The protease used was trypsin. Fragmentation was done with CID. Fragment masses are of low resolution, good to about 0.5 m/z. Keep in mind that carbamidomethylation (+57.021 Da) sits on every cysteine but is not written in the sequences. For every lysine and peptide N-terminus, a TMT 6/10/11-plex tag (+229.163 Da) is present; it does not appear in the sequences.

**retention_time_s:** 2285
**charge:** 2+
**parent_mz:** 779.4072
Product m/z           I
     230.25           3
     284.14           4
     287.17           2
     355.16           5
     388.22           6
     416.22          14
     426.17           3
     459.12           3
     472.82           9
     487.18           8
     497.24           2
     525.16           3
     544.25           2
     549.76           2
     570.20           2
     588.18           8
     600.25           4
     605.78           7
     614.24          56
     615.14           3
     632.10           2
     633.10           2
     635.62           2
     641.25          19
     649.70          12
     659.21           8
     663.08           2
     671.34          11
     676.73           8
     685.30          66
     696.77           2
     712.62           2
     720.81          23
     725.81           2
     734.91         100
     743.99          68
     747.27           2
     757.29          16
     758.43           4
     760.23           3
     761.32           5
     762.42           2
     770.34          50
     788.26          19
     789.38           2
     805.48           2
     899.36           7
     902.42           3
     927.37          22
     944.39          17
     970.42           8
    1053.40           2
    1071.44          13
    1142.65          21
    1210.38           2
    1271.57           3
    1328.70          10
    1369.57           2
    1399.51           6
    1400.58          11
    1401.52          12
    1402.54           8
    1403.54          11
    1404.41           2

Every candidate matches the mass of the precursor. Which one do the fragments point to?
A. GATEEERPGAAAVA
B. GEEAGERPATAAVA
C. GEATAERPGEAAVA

C. b and y ions with a match: 11 for A, 10 for B and 20 for C.

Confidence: secure
Identified fragments: [(287.17, "b(1)"), (388.22, "a(2)"), (416.22, "b(2)"), (459.12, "a(3)"), (472.82, "b(7)^2"), (487.18, "b(3)"), (549.76, "b(9)^2"), (570.20, "b(4)-H2O"), (588.18, "b(4)"), (614.24, "y(7)"), (615.14, "y(7) iso1"), (641.25, "b(5)-H2O"), (649.70, "b(11)^2"), (659.21, "b(5)"), (685.30, "b(12)^2"), (734.91, "b(13)^2"), (760.23, "a(6)"), (788.26, "b(6)"), (789.38, "b(6) iso1"), (899.36, "y(9)"), (927.37, "b(7)-NH3"), (944.39, "b(7)"), (970.42, "y(10)"), (1071.44, "y(11)"), (1142.65, "y(12)"), (1271.57, "y(13)"), (1369.57, "b(12)")]